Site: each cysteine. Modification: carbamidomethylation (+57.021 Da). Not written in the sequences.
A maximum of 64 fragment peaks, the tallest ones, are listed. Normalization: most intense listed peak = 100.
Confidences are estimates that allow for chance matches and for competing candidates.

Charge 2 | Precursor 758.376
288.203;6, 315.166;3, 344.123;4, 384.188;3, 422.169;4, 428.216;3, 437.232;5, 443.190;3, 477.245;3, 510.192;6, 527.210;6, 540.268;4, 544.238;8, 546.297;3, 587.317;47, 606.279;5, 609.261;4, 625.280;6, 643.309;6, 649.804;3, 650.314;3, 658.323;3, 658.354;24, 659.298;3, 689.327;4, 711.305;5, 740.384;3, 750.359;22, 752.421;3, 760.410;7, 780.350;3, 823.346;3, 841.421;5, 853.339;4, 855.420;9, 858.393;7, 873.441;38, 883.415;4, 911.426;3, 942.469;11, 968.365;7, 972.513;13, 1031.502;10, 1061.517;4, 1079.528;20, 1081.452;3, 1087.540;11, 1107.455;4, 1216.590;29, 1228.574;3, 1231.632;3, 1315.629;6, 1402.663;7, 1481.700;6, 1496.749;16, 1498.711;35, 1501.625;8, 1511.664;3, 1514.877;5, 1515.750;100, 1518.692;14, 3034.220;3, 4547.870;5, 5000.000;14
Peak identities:
288.203 → y2
587.317 → y5
658.354 → y6
873.441 → y8
437.232 → y8^2
972.513 → y9
1087.540 → y10
1315.629 → y12
658.323 → y12^2
315.166 → b3
544.238 → b5
643.309 → b6
858.393 → b8
428.216 → y8-H2O^2
649.804 → y12-NH3^2
527.210 → b5-NH3
911.426 → b9-H2O
1515.750 → prec
344.123 → internal-NND
384.188 → internal-NTAP
443.190 → internal-NNDV
Best hit: SLNNDVNTAPSDLR
Probability: 98%
Could also be: n/a
Modifications: none; Formula: C61H102N20O25; Monoisotopic mass: 1514.7325 Da; Intensity explained: 48%; Backbone bonds with an ion: 8 of 13; Measured neutral mass: 1514.737 Da; Order not fixed by the main ion series: S1-L2, N7-T8, P10-D12, L13-R14

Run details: This one is from Adineta vaga. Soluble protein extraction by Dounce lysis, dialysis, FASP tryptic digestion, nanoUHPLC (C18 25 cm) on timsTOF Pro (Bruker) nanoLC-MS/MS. The sample: material: whole animal soluble protein extract. Digest: trypsin. Spectra were acquired on timsTOF Pro.